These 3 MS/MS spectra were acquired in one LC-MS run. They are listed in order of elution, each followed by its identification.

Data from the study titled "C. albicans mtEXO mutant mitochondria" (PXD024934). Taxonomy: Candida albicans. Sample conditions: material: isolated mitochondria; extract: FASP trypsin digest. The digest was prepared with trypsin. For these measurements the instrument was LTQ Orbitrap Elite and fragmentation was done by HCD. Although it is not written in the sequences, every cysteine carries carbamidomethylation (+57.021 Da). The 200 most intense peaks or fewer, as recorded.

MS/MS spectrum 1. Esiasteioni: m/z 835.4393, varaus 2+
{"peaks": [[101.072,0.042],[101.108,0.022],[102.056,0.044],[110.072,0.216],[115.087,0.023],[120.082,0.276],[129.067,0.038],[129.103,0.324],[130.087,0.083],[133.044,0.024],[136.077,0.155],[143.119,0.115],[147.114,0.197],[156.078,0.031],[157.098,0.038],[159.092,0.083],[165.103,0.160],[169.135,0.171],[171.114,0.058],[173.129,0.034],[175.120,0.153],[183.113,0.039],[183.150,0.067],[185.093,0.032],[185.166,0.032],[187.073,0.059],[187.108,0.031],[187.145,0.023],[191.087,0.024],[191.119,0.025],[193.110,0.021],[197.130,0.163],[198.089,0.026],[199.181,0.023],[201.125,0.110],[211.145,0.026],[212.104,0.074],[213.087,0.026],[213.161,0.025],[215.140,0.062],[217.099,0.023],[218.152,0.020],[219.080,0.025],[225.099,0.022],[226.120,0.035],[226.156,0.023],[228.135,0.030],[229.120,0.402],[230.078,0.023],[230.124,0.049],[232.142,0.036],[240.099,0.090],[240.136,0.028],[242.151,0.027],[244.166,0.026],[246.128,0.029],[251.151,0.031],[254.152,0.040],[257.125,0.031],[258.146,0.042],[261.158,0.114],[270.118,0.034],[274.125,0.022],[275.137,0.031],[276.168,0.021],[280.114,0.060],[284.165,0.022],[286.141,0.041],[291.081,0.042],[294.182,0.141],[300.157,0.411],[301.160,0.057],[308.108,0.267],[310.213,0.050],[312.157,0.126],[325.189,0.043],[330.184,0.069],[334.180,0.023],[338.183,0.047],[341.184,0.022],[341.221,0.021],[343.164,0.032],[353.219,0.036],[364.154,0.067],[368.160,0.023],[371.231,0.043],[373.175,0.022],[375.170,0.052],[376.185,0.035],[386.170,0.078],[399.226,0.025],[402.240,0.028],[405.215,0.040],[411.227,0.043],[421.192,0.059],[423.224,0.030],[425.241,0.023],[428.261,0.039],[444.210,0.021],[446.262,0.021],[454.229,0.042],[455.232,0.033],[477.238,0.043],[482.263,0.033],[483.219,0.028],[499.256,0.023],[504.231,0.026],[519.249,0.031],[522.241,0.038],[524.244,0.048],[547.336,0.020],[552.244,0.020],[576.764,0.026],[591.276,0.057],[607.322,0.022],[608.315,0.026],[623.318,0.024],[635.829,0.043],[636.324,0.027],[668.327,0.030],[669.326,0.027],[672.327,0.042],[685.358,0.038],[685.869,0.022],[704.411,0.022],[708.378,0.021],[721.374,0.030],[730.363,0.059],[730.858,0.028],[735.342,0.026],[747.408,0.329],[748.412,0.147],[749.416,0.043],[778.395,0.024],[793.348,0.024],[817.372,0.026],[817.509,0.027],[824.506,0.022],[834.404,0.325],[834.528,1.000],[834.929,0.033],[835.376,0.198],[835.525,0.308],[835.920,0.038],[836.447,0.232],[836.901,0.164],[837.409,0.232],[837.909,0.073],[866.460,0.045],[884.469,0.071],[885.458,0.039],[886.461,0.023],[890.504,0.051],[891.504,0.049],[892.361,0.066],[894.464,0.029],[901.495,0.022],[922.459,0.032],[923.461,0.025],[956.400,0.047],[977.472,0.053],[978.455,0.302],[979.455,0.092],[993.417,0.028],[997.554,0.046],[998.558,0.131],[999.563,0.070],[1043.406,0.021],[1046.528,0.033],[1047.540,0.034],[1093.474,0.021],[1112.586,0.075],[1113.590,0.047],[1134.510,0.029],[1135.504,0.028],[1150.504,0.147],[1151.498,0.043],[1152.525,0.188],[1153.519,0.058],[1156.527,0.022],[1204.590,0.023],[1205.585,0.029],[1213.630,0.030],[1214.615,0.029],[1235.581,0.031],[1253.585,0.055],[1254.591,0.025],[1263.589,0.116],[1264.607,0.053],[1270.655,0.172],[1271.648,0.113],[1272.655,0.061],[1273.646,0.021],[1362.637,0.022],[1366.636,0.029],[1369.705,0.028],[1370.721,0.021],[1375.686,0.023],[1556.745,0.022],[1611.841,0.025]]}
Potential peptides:
* IDAVGTDIHPNIEFK picked at isotope +1 - 99%
Fragment assignments:
| m/z | ion |
|---|---|
| 300.157 | b3+ |
| 229.120 | b2+ |
| 747.408 | y6+ |
| 129.103 | y1-H2O+ |
| 120.082 | F immonium |
| 110.072 | H immonium |
| 147.114 | y1+ |
| 1270.655 | y11+ |
| 748.412 | y6+ isotope |
| 294.182 | y2+ |
| 998.558 | y8+ isotope |
| 1271.648 | y11+ isotope |
| 201.125 | a2+ |
| 130.087 | y1-NH3+ |
| 1112.586 | y9+ |
| 884.469 | y7+ |
| 999.563 | y8+ 2nd isotope |
| 1272.655 | y11+ 2nd isotope |
| 301.160 | b3+ isotope |
| 230.124 | b2+ isotope |
| 1113.590 | y9+ isotope |
| 997.554 | y8+ |
| 866.460 | y7-H2O+ |
| 102.056 | E immonium |
| 635.829 | y11++ |
| 325.189 | int PNI |
| 371.231 | a4+ |
| 749.416 | y6+ 2nd isotope |
| 672.327 | b7+ |
| 454.229 | int PNIE |
| 258.146 | int VGT |
| 286.141 | int DAV |
| 405.215 | y3-H2O+ |
| 685.358 | y12++ |
| 343.164 | int DAVG |
| 922.459 | b9+ |
| 228.135 | int AVG |
| 423.224 | y3+ |
| 1213.630 | y10+ |
| 240.136 | int VGT-H2O |
| 399.226 | b4+ |
| 923.461 | b9+ isotope |
| 778.395 | y14++ |
| 1375.686 | b13+ |
| 373.175 | int VGTD |
| 607.322 | y10++ |
| 101.108 | K immonium |

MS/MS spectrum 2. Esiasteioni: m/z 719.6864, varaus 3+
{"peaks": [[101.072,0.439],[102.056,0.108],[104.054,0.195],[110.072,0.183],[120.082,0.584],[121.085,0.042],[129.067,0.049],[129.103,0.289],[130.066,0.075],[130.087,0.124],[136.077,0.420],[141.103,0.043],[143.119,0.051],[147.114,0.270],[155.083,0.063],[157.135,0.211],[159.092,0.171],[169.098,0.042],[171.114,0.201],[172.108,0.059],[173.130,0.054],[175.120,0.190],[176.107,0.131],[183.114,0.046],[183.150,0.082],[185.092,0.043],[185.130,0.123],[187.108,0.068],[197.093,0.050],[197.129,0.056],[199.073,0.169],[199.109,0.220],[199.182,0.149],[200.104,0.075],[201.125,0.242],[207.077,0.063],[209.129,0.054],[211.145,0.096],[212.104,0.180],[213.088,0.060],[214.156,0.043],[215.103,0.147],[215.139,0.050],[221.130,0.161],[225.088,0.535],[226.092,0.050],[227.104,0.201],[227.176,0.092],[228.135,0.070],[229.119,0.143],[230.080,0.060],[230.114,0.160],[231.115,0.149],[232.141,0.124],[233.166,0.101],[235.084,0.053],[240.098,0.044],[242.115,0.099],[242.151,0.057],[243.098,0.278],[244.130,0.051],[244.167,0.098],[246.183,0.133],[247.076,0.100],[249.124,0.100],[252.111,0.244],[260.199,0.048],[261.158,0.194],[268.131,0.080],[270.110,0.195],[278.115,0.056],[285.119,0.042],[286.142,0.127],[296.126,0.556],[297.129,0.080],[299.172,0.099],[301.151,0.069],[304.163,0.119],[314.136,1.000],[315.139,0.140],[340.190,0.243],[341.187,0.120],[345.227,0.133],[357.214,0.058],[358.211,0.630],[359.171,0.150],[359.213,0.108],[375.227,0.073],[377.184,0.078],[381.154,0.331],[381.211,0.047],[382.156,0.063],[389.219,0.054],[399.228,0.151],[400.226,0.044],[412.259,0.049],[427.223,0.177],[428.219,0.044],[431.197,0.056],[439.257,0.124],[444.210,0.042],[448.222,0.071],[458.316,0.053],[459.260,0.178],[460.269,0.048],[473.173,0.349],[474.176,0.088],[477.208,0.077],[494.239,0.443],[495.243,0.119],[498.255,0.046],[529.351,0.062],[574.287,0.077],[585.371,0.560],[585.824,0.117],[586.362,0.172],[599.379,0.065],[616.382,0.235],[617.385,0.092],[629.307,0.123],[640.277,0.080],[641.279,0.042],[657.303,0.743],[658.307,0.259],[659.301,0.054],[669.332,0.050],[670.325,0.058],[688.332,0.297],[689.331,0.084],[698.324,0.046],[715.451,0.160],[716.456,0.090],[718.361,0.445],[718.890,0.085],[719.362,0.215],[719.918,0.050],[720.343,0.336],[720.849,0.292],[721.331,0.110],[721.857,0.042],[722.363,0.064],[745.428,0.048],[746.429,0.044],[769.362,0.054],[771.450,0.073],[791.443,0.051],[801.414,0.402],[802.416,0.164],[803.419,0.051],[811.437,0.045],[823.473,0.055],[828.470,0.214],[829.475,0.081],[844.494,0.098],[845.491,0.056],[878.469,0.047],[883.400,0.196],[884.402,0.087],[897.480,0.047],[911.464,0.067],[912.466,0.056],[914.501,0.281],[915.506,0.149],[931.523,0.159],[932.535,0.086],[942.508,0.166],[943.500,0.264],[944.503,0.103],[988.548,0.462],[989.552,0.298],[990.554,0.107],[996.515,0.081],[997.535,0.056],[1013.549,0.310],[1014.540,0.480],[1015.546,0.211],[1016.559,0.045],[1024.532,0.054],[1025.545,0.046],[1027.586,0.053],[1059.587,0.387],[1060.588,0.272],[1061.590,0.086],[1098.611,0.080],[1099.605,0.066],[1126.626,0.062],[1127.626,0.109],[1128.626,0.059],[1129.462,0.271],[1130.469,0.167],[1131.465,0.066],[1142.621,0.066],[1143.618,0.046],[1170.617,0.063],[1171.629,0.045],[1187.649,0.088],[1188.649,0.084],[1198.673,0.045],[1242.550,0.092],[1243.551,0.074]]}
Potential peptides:
* NHELYPEMDIILNDTPNK picked at isotope +1 - 99%
Fragment assignments:
| m/z | ion |
|---|---|
| 314.136 | int DTP |
| 657.303 | b5+ |
| 358.211 | y3+ |
| 296.126 | int DTP-H2O |
| 494.239 | b4+ |
| 136.077 | Y immonium |
| 801.414 | y7+ |
| 473.173 | int PEMD |
| 381.154 | b3+ |
| 688.332 | y6+ |
| 129.103 | y1-H2O+ |
| 914.501 | y8+ |
| 1129.462 | b9+ |
| 147.114 | y1+ |
| 658.307 | b5+ isotope |
| 252.111 | b2+ |
| 883.400 | b7+ |
| 104.054 | M immonium |
| 261.158 | y2+ |
| 110.072 | H immonium |
| 459.260 | y4+ |
| 1130.469 | b9+ isotope |
| 802.416 | y7+ isotope |
| 221.130 | y4-H2O++ |
| 915.506 | y8+ isotope |
| 315.139 | int DTP isotope |
| 130.087 | y1-NH3+ |
| 629.307 | a5+ |
| 341.187 | y3-NH3+ |
| 495.243 | b4+ isotope |
| 102.056 | E immonium |
| 359.213 | y3+ isotope |
| 1242.550 | b10+ |
| 474.176 | int PEMD isotope |
| 884.402 | b7+ isotope |
| 689.331 | y6+ isotope |
| 297.129 | int DTP-H2O isotope |
| 640.277 | b5-NH3+ |
| 574.287 | y5+ |
| 477.208 | b4-NH3+ |
| 1243.551 | b10+ isotope |
| 1142.621 | y10+ |
| 1131.465 | b9+ 2nd isotope |
| 382.156 | b3+ isotope |
| 670.325 | y6-H2O+ |
| 235.084 | b2-NH3+ |
| 1027.586 | y9+ |
| 803.419 | y7+ 2nd isotope |
| 244.130 | y2-NH3+ |
| 897.480 | y8-NH3+ |
| 1143.618 | y10+ isotope |
| 444.210 | int LNDT |
| 641.279 | b5-NH3+ isotope |

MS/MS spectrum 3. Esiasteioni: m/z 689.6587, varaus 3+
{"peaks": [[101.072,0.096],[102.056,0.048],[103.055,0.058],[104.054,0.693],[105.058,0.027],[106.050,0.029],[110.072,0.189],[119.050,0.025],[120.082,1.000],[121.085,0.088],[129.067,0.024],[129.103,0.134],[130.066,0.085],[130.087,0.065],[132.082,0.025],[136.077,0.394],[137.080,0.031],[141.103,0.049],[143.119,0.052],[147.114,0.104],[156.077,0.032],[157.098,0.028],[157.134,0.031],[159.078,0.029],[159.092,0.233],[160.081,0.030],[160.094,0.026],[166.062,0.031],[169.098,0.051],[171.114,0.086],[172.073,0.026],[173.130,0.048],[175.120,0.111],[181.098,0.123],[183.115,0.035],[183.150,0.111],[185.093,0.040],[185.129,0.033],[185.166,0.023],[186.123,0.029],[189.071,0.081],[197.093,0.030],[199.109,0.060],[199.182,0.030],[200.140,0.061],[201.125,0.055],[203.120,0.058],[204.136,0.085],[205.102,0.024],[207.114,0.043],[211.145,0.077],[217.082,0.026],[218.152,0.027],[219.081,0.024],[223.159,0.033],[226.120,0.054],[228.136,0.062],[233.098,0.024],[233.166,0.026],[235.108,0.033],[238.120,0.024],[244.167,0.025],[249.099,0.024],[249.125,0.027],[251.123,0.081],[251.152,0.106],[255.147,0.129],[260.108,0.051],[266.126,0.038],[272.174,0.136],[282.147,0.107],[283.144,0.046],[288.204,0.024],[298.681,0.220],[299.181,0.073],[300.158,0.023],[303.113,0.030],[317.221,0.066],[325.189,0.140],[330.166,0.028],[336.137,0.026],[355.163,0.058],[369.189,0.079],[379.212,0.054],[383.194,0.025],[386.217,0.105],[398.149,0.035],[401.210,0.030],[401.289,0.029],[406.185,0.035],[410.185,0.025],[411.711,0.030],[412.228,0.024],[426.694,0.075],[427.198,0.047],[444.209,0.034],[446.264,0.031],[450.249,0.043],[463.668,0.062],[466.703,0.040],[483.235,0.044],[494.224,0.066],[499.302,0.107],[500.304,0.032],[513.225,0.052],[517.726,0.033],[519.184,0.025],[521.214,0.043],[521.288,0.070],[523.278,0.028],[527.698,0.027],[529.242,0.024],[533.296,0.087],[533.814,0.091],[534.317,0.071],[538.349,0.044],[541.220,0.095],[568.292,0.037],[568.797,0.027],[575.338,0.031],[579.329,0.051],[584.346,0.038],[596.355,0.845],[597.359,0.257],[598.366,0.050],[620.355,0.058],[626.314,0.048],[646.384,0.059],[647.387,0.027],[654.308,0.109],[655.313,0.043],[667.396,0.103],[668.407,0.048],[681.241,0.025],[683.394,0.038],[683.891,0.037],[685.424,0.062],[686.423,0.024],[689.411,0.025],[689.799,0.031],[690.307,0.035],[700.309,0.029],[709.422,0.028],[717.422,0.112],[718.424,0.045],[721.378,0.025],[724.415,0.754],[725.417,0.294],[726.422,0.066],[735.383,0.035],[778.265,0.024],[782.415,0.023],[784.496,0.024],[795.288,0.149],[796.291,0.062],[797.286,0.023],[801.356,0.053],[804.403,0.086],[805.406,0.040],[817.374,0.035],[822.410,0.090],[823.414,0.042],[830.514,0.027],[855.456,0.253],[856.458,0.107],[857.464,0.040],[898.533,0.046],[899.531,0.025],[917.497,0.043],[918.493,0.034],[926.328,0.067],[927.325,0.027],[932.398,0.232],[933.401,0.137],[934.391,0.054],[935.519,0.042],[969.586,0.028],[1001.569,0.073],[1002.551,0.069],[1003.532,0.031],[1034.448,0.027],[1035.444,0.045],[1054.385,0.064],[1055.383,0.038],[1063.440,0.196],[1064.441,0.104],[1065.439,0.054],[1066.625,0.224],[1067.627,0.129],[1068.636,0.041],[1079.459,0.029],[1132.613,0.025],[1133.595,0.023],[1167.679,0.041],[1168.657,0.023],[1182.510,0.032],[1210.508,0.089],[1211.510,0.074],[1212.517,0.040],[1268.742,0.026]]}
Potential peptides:
* MTGNHIYDMFMGAPLNPR picked at isotope +2 - 99%
Fragment assignments:
| m/z | ion |
|---|---|
| 120.082 | F immonium |
| 596.355 | y5+ |
| 724.415 | y7+ |
| 104.054 | M immonium |
| 136.077 | Y immonium |
| 725.417 | y7+ isotope |
| 597.359 | y5+ isotope |
| 855.456 | y8+ |
| 932.398 | b8+ |
| 298.681 | y5++ |
| 1063.440 | b9+ |
| 110.072 | H immonium |
| 325.189 | int PLN |
| 933.401 | b8+ isotope |
| 272.174 | y2+ |
| 255.147 | y2-NH3+ |
| 183.150 | int PL-CO |
| 175.120 | y1+ |
| 654.308 | b6+ |
| 856.458 | y8+ isotope |
| 499.302 | y4+ |
| 251.152 | int HI |
| 386.217 | y3+ |
| 1064.441 | b9+ isotope |
| 667.396 | y6+ |
| 101.072 | int GA-CO |
| 541.220 | b5+ |
| 1210.508 | b10+ |
| 121.085 | F immonium isotope |
| 189.071 | int MG |
| 369.189 | y3-NH3+ |
| 211.145 | int PL |
| 1211.510 | b10+ isotope |
| 299.181 | y5++ isotope |
| 726.422 | y7+ 2nd isotope |
| 228.136 | int LN |
| 200.140 | int LN-CO |
| 226.120 | int GAP |
| 1065.439 | b9+ 2nd isotope |
| 513.225 | a5+ |
| 260.108 | int MGA |
| 579.329 | y5-NH3+ |
| 169.098 | int AP |
| 598.366 | y5+ 2nd isotope |
| 141.103 | int AP-CO |
| 626.314 | a6+ |
| 1035.444 | a9+ |
| 655.313 | b6+ isotope |
| 1212.517 | b10+ 2nd isotope |
| 466.703 | b8++ |
| 857.464 | y8+ 2nd isotope |
| 817.374 | b7+ |
| 223.159 | int HI-CO |
| 500.304 | y4+ isotope |
| 1182.510 | a10+ |
| 137.080 | Y immonium isotope |
| 159.078 | int TG |
| 105.058 | M immonium isotope |
| 172.073 | int GN |
| 336.137 | int FMG |
| 529.242 | int HIYD |
| 129.067 | int GA |
| 233.098 | b2+ |
| 205.102 | a2+ |